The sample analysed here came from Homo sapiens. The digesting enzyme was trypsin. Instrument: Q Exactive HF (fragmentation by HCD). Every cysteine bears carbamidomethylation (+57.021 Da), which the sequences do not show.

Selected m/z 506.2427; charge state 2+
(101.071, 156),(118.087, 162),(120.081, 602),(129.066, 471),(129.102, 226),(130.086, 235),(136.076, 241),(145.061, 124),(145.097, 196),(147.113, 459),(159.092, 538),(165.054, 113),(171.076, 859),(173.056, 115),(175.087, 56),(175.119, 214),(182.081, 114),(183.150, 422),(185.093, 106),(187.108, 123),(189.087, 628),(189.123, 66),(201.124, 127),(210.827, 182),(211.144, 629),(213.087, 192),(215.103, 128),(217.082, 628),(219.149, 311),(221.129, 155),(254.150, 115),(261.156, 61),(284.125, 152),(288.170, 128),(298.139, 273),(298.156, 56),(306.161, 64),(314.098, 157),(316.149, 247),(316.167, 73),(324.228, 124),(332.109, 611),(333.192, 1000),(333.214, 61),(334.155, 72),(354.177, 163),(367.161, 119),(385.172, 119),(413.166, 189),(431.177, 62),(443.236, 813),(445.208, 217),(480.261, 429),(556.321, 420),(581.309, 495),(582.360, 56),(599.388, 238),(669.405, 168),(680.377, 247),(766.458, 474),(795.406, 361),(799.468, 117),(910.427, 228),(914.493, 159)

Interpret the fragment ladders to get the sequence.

The precursor ion (m/z 506.2427, charge 2+) has a neutral mass of 1010.471 Da.

Series: y; read from: C-terminus; start: water plus a proton (19.018):
y1 147.113: +128.095 = K
y2 333.192: +186.079 = W
y3 480.261: +147.069 = F
y4 581.309: +101.048 = T
y5 680.377: +99.068 = V
y6 795.406: +115.029 = D
y7 910.427: +115.021 = D
Beyond the last y ion, up to the whole peptide (MH+): 101.05 = T

In the b series, reading runs from the N-terminus and begins at a proton (1.007):
b2 217.082: +216.075 = a gap that may be D + T, or E + S (this step gives no order)
b3 332.109: +115.027 = D
b4 431.177: +99.068 = V

Record: peptide TDDVTFWK, matched; mass 1010.471 Da, calculated.

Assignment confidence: confident, 99%
Annotated peaks:
ion	m/z
immonium F	120.081
y(1)-H2O	129.102
y(1)-NH3	130.086
y(1)	147.113
immonium W	159.092
internal DV-CO	187.108
a(2)	189.087
internal VT	201.124
internal DV	215.103
b(2)	217.082
internal DVT-H2O	298.139
internal FW-CO	306.161
b(3)-H2O	314.098
internal DVT	316.149
y(2)-NH3	316.167
b(3)	332.109
y(2)	333.192
internal FW	334.155
b(4)-H2O	413.166
b(4)	431.177
y(3)	480.261
y(4)	581.309
y(5)	680.377
y(6)	795.406
y(7)	910.427